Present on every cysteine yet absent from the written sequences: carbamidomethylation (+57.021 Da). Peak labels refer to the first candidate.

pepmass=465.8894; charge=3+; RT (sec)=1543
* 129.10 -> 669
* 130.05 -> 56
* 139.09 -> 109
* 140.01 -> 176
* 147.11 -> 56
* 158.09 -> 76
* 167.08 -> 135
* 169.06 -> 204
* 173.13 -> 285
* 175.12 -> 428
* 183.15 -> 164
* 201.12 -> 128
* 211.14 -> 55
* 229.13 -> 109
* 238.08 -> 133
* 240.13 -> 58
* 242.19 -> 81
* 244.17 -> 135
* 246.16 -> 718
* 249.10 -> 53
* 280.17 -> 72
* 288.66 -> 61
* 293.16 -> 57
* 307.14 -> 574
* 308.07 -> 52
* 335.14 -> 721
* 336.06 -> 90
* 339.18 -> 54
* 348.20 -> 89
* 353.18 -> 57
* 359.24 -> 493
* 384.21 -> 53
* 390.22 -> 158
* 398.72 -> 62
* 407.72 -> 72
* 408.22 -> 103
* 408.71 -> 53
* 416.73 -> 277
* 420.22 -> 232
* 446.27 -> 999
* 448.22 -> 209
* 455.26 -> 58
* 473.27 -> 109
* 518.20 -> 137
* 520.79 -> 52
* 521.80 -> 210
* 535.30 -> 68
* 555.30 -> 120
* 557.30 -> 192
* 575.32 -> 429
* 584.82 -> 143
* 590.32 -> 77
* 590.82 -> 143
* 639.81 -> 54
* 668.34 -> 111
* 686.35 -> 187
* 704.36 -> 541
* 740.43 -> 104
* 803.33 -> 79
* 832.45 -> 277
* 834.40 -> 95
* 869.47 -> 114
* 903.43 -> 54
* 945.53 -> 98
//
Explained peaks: 158.09: y1-NH3+; 169.06: b2-H2O+; 173.13: internal SL-CO; 175.12: y1+; 183.15: internal PL-CO; 201.12: internal SL; 211.14: internal PL; 229.13: y2-NH3+; 242.19: internal LK; 246.16: y2+; 336.06: b3-H2O+; 348.20: y9+++; 359.24: y3+; 407.72: y7-H2O++; 408.22: y7-NH3++; 416.73: y7++; 446.27: y4+; 473.27: y8++; 521.80: y9++; 557.30: y5-H2O+; 575.32: y5+; 584.82: y11-H3PO4++; 686.35: y6-H2O+; 704.36: y6+; 803.33: b7-H2O+; 832.45: y7+; 945.53: y8+
Assignment: EGS[Phospho]PLKEESLAR (99%)
PTMs: phosphorylation on S3; Chemical formula: C55H95N16O24P; Monoisotopic mass: 1394.6443 Da; Explained intensity: 56%; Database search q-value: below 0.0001; Protein match: Ermin (Ermn, Q5EBJ4); Taxon: Mus musculus

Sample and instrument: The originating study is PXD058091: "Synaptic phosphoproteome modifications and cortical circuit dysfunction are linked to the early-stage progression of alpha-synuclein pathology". Organism: Mus musculus. Proteolysis was carried out with trypsin. Acquisition: HCD on Orbitrap Fusion Lumos.